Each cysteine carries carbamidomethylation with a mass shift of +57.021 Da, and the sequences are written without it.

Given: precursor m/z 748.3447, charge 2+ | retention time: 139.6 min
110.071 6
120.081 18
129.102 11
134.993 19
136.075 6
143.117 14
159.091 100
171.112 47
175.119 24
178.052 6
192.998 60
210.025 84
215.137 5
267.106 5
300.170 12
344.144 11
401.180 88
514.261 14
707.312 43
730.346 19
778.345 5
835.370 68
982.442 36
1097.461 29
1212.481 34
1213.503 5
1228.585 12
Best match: VALDDFGAGDCSLR (confidence 99%)
Calculated monoisotopic mass: 1494.6773 Da; Precursor error: -1.6 ppm; Share of listed intensity explained: 42%; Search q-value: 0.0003; Species: Pseudomonas putida; Observed mass: 1494.675 Da
Ions assigned:
* 120.08 = immonium F
* 143.12 = a2
* 171.11 = b2
* 175.12 = y1
* 344.14 = internal LDD
* 707.31 = y6
* 778.35 = y7
* 835.37 = y8
* 982.44 = y9
* 1097.46 = y10
* 1212.48 = y11

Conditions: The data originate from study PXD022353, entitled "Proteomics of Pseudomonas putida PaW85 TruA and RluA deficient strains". Organism: Pseudomonas putida KT2440. Conditions of this sample: strain: PaW85 (KT2440 isogenic); material: whole cells; genotype: wild type; medium: M9 glucose + casamino acids; time: mid-log phase. Proteins were subjected to digestion with trypsin. Measurements were performed with LTQ Orbitrap XL as the instrument.